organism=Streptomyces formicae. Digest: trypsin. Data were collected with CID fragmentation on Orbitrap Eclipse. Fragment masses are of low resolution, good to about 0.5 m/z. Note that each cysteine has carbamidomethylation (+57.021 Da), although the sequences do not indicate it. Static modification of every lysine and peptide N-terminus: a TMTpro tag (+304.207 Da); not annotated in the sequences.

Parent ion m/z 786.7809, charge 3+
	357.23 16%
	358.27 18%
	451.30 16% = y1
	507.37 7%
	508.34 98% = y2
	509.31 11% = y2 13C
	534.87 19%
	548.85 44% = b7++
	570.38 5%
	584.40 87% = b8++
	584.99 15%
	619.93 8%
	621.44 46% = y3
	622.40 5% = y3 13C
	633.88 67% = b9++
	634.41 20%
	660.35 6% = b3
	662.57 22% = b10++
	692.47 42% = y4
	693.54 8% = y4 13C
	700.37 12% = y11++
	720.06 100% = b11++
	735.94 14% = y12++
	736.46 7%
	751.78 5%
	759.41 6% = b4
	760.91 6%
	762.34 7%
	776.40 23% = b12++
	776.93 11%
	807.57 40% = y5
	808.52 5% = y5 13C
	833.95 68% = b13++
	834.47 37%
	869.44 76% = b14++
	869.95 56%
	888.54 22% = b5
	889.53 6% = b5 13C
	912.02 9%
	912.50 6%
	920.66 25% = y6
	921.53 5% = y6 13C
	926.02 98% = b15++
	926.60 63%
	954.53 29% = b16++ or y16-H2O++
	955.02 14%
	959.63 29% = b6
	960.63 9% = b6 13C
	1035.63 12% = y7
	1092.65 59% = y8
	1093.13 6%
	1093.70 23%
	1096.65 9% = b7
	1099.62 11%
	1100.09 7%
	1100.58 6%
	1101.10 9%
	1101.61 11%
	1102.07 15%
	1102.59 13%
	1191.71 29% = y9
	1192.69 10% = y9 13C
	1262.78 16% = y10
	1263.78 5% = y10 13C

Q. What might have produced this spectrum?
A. QQVVEAHAVGDLDALGK, probability 99%

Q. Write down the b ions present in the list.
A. b3, b4, b5, b6, b7, b8, b9, b10, b11, b12, b13, b14 and b15.

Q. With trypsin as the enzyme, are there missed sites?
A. Missed cleavages: none.

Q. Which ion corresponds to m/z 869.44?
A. That peak, m/z 869.44, is b14++: the first 14 residues (QQVVEAHAVGDLDA), charge 2+.